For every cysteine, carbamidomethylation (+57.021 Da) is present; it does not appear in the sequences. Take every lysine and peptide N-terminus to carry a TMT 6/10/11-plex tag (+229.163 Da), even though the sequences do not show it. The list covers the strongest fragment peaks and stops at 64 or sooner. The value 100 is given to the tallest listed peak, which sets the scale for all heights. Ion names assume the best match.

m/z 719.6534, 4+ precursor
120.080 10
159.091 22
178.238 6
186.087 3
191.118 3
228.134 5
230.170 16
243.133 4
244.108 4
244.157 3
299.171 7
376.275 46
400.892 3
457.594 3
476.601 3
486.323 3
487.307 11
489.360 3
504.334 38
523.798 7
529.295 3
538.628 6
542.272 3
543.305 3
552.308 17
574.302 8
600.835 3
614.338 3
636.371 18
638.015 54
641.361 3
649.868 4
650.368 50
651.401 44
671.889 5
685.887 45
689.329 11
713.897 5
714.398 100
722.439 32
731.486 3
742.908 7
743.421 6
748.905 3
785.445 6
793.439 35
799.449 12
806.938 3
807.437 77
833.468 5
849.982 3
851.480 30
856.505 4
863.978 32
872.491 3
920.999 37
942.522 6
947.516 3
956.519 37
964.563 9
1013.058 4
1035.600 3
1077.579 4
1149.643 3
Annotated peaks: 376.28 y1 | 504.33 y2 | 651.40 y3 | 722.44 y4 | 851.48 y5 | 964.56 y6 | 1035.60 y7 | 1149.64 y8 | 574.30 b4 | 689.33 b5 | 523.80 b6^2 | 552.31 b7^2 | 600.84 b8^2 | 650.37 b9^2 | 685.89 b10^2 | 714.40 b11^2 | 807.44 b12^2 | 863.98 b13^2 | 921.00 b14^2 | 956.52 b15^2 | 1013.06 b16^2 | 1077.58 b17^2 | 486.32 y2-18 | 487.31 y2-17 | 244.16 y2-17^2 | 833.47 y5-18 | 543.31 b7-18^2 | 641.36 b9-18^2 | 947.52 b15-18^2 | 186.09 int(NA) | 228.13 int(LN) | 243.13 int(LE) | 244.11 int(GW) | 299.17 int(LNA) | 120.08 imm F | 159.09 imm W | 230.17 intact tag
Best candidate: GATDDKGPVAGWLNALEAFQK
Conf.: secure
Next best: n/a
Formula: C122[13C]12H210N29[15N]3O37
Monoisotopic mass: 2874.5848 Da
Cleavages seen: 17 of 20
Source protein: Cytosolic non-specific dipeptidase (CNDP2, A0ABI7X4T6)
Location: 129-149
Taxon: Felis catus
Residues whose order the peaks leave open: G1-D4

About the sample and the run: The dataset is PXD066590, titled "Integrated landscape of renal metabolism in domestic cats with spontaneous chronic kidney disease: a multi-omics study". Species: Felis catus. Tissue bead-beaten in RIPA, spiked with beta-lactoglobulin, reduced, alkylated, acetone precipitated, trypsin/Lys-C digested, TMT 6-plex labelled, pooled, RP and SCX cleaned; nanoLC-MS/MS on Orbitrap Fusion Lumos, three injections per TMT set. Digestion: trypsin. Which instrument? Orbitrap Fusion Lumos.